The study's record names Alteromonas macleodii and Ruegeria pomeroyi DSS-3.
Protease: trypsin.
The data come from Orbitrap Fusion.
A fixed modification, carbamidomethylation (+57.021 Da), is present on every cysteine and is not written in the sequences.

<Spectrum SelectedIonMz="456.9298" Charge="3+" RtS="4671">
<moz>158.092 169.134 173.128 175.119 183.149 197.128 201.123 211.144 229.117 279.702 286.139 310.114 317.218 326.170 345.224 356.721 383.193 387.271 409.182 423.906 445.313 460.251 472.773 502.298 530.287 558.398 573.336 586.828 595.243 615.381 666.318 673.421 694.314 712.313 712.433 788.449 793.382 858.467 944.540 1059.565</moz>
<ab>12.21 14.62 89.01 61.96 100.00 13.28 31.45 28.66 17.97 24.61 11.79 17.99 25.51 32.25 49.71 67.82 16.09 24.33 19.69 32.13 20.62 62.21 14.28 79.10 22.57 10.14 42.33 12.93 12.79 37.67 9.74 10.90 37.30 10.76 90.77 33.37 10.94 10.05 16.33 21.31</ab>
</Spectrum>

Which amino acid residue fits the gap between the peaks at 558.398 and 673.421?
The interval measures 115.023 and matches aspartate (D), residue mass 115.027.

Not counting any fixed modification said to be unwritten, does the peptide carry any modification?
No, none.

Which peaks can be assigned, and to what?
317.218: y3 +GIK
445.313: y4 +K
558.398: y5 +L
279.702: y5++
673.421: y6 +D
788.449: y7 +D
944.540: y9 +GV
472.773: y9++
1059.565: y10 +D
530.287: y10++
586.828: y11++ +L
423.906: y12+++ +P
197.128: b2 +VP
169.134: a2

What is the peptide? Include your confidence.
1) VPLDGVDDLKGIK (confidence 99%)
Apparently also in the isolation window: VDGHVDAVLDAVR, charge 3, m/z 455.91; its peaks: y1 175.119, y3 345.224, b4 409.182, y4 460.251, y5 573.336, b7 694.314, b8 793.382, y8 858.467